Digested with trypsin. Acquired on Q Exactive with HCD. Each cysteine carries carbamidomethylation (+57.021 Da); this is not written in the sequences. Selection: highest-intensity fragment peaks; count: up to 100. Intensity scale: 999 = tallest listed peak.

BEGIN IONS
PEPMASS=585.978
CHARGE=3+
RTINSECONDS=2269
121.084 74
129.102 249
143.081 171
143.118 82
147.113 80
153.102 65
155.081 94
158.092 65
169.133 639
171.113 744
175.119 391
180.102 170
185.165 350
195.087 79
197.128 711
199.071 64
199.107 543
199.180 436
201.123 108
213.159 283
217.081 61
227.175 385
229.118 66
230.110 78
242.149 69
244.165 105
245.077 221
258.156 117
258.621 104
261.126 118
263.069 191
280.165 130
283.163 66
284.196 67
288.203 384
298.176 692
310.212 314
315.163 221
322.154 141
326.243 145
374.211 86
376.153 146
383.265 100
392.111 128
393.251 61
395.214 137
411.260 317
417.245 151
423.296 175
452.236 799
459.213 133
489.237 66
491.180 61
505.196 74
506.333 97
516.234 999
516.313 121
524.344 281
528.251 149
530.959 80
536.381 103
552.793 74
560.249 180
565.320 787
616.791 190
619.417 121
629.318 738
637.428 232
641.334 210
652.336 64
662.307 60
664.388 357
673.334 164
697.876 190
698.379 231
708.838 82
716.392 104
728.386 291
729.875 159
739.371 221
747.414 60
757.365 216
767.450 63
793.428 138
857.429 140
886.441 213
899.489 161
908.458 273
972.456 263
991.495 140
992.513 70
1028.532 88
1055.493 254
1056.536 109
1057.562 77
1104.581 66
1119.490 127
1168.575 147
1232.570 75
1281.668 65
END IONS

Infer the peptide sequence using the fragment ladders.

Given a precursor m/z of 585.978 and a charge of 3+, the neutral mass equals 1754.912 Da.

Here is the y series, read from the C-terminus and starting from water plus a proton (19.018):
y1 175.119: +156.101 = R
y2 322.154: +147.035 = M(+15.99)
y3 459.213: +137.059 = H
y4 516.234: +57.021 = G
y5 629.318: +113.084 = L/I
y6 728.386: +99.068 = V
y7 857.429: +129.043 = E
y8 972.456: +115.027 = D
y9 1119.490: +147.034 = M(+15.99)
y10 1232.570: +113.080 = L/I
Whole peptide (MH+) minus the last y ion: 523.35 = an unresolved gap

Beginning at a proton (1.007), read the b ions from the N-terminus:
b2 199.107: +198.100 = a gap consistent with P + T
b3 298.176: +99.069 = V
b4 411.260: +113.084 = L/I
b5 524.344: +113.084 = L/I
b6 637.428: +113.084 = L/I
b8 899.489: +262.061 = a gap consistent with D + M(+15.99), or M + M
b9 1028.532: +129.043 = E

So far the sequence reads <gap 198.100>VLLLM[Oxidation]DEVLGHM[Oxidation]R, with masses in place of the unread parts. Any L could be I.

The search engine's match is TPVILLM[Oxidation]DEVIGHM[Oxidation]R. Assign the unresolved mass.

198.100 Da is TP, whose residues add up to 198.100.
The peptide's calculated mass is 1754.906 Da.

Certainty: firm, 99%
Annotation: 175.119: y1, 322.154: y2, 459.213: y3, 230.110: y3++, 516.234: y4, 258.621: y4++, 629.318: y5, 315.163: y5++, 728.386: y6, 857.429: y7, 972.456: y8, 1119.490: y9, 560.249: y9++, 1232.570: y10, 616.791: y10++, 673.334: y11++, 729.875: y12++, 199.107: b2, 298.176: b3, 411.260: b4, 524.344: b5, 637.428: b6, 899.489: b8, 1028.532: b9, 158.092: y1-NH3, 258.156: y2-CH4SO, 395.214: y3-CH4SO, 452.236: y4-CH4SO, 565.320: y5-CH4SO, 283.163: y5-CH4SO++, 664.388: y6-CH4SO, 793.428: y7-CH4SO, 908.458: y8-CH4SO, 1055.493: y9-CH4SO, 528.251: y9-CH4SO++, 1168.575: y10-CH4SO, 1281.668: y11-CH4SO, 641.334: y11-CH4SO++, 697.876: y12-CH4SO++, 280.165: b3-H2O, 393.251: b4-H2O, 506.333: b5-H2O, 619.417: b6-H2O, 171.113: a2, 383.265: a4, 310.212: int PVI, 326.243: int VIL, 374.211: int LLM[Oxidation], 376.153: int LM[Oxidation]D, 392.111: int M[Oxidation]DE, 423.296: int PVIL, 489.237: int LLM[Oxidation]D, 491.180: int M[Oxidation]DEV, 505.196: int LM[Oxidation]DE, 536.381: int PVILL, 698.379: y12-CH4SO++ isotope